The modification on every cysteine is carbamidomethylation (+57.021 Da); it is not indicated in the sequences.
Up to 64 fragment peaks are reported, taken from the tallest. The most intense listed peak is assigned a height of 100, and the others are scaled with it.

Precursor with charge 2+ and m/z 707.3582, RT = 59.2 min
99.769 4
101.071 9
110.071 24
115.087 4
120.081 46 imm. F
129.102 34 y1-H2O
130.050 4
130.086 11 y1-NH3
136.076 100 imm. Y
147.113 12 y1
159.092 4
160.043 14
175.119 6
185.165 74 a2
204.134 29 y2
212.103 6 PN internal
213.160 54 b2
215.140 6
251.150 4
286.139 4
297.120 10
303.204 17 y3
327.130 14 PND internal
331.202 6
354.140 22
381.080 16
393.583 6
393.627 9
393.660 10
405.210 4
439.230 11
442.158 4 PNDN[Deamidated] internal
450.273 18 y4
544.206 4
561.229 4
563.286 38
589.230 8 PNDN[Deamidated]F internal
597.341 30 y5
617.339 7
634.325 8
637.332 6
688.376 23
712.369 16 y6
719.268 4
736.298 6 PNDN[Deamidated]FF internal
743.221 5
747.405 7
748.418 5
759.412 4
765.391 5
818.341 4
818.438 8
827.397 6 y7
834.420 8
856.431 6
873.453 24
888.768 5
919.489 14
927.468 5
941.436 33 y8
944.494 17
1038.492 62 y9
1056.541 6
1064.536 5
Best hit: VLYPNDN[Deamidated]FFVGK
Reliability: 99%
Mods: deamidation on N7
Chemical formula: C68H96N14O19
Monoisotopic mass: 1412.6976 Da
Mass error: +3.0 ppm
Share of listed intensity explained: 59%
Backbone bonds with an ion: 10 of 11
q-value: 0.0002
Organism: Schistosoma mansoni
Measured neutral mass: 1412.702 Da

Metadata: The sample was sourced from Schistosoma mansoni. Experimental condition: material: esophageal fragment; time: adult, 45 days after mouse infection. The peptides come from proteins digested with trypsin.